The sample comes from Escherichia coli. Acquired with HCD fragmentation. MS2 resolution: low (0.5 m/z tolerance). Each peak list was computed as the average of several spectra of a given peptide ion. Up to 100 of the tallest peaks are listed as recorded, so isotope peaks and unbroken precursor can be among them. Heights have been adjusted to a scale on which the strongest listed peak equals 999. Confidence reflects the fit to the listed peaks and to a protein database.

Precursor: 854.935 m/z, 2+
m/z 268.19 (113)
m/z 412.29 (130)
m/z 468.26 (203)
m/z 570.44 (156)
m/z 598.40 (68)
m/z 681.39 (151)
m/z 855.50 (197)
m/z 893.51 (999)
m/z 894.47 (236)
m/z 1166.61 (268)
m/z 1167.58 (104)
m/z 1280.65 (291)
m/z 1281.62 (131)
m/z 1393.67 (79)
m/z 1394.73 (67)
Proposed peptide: FAPLNSWPDNVSL(+6)DK (0.90)
Monoisotopic mass: 1707.8564 Da
Bonds covered: 6 of 14
Protein match: Catalase-peroxidase (katG, P13029)
Residues: 127-141
Stretches of unproven order: F1-P3, S6-W7, P8-D9, N10-V11, S12-K15
Annotation: 412.29 = b4-NH3, 468.26 = y4, 681.39 = y6, 893.51 = y8, 894.47 = y8 isotope, 1166.61 = y10, 1167.58 = y10 isotope, 1280.65 = y11, 1281.62 = y11 isotope, 1393.67 = y12, 1394.73 = y12 isotope